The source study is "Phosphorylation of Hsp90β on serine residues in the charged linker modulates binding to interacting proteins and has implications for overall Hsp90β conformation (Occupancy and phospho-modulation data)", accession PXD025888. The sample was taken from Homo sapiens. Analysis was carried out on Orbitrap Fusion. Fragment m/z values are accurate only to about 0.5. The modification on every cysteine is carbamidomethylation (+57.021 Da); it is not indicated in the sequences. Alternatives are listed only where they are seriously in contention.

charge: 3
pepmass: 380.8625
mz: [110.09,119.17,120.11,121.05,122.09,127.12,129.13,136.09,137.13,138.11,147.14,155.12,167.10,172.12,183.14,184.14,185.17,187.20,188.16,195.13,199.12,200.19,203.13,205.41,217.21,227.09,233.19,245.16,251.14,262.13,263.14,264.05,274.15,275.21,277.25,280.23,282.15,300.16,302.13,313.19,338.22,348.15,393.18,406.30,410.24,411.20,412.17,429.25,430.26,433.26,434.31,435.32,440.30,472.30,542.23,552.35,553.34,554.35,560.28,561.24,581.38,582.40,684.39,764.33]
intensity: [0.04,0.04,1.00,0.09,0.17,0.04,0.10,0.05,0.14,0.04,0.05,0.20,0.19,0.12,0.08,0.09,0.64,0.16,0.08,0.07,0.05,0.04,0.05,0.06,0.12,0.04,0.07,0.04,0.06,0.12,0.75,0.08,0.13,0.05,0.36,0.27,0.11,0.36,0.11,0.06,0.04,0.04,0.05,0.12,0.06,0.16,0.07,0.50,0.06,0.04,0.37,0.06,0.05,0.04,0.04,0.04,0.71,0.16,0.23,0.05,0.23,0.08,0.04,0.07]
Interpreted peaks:
- 120.11: imm F
- 185.17: y_1+
- 429.25: y_3+
- 434.31: b_4+
- 300.16: y_2+
- 280.23: b_2+
- 560.28: y_4+
- 581.38: b_5+
- 167.10: y_1-H2O+
- 411.20: y_3-H2O+
- 262.13: b_2-H2O+
- 282.15: y_2-H2O+ or b_5-H2O++
- 582.40: b_5+ iso1
- 764.33: y_6+
- 430.26: y_3+ iso1
- 435.32: b_4+ iso1
- 561.24: y_4+ iso1
- 542.23: y_4-H2O+
Potential peptides:
* LR(+10.01)PGFMEDR(+10.01) (prob. 99%)
Mods: a heavy SILAC label on R2 and a heavy SILAC label on R9; Monoisotopic mass: 1139.5661 Da; Observed mass: 1139.566 Da